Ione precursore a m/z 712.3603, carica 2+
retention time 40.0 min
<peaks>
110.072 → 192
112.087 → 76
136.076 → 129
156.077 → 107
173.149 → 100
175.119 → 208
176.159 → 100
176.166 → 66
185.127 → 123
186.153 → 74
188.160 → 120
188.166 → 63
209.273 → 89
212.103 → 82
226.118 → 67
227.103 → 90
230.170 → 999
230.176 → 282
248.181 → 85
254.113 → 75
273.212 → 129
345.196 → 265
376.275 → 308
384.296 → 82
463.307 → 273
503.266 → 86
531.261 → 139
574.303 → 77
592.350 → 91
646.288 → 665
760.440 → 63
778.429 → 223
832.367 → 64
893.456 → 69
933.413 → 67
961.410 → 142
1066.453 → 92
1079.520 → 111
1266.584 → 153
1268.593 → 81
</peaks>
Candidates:
1. (tmt)-DGEDWESK(tmt)	99%
Modifications: a TMT 6/10/11-plex tag on the N-terminus and a TMT 6/10/11-plex tag on K8
Formula: C56[13C]8H96N12[15N]2O22
Calculated monoisotopic mass: 1422.7033 Da
Error: +1.9 ppm
Share of listed intensity explained: 56%
Bond coverage: 6 of 7
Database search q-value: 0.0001
From protein: Butyrophilin-like protein 3 (BTNL3, Q6UXE8)
Residues: 69-76
Precursor neutral mass: 1422.706 Da
Assignments: tag ion at 230.170, b4 at 646.288, y1 at 376.275, y2 at 463.307, b1 at 345.196, y4 at 778.429, b6 at 961.410, b3 at 531.261, y7 at 1079.520, y3 at 592.350, a3 at 503.266, y5 at 893.456, a6 at 933.413, b5 at 832.367

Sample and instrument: Species sampled: Homo sapiens. The sample: run type: fraction series; material: cells; fraction: 1. The proteins underwent trypsin digestion. Instrument and fragmentation method: Q Exactive HF, HCD.